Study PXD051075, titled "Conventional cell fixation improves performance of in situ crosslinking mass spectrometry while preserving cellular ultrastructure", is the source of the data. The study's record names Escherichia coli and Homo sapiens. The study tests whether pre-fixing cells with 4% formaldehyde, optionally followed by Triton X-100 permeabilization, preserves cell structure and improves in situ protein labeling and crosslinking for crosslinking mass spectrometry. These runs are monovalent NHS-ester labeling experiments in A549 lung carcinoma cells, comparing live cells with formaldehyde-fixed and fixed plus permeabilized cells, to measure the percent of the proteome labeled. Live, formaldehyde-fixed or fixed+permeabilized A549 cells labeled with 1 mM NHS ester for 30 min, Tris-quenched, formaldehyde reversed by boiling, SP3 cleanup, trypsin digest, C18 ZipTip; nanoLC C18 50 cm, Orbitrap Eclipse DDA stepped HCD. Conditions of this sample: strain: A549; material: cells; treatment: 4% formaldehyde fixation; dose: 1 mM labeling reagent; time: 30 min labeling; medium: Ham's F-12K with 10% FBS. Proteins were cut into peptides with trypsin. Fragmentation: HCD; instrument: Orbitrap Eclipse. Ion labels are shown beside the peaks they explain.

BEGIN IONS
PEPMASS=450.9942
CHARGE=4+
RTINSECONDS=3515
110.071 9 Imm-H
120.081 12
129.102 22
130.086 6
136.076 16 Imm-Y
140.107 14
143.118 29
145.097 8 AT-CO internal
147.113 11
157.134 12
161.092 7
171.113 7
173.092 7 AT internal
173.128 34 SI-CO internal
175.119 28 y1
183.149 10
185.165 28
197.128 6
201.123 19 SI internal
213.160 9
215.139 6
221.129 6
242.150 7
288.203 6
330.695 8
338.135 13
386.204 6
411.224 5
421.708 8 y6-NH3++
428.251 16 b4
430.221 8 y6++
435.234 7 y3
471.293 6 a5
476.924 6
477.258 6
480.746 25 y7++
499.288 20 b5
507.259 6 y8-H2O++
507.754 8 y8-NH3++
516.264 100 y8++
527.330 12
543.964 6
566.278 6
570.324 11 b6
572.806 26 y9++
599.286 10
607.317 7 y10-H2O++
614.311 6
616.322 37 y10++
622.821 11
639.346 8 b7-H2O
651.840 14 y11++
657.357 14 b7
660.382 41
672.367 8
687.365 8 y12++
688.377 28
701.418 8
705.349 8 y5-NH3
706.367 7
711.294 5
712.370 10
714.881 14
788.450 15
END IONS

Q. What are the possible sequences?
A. KGEIAASIATHMRPYR, confident, 99%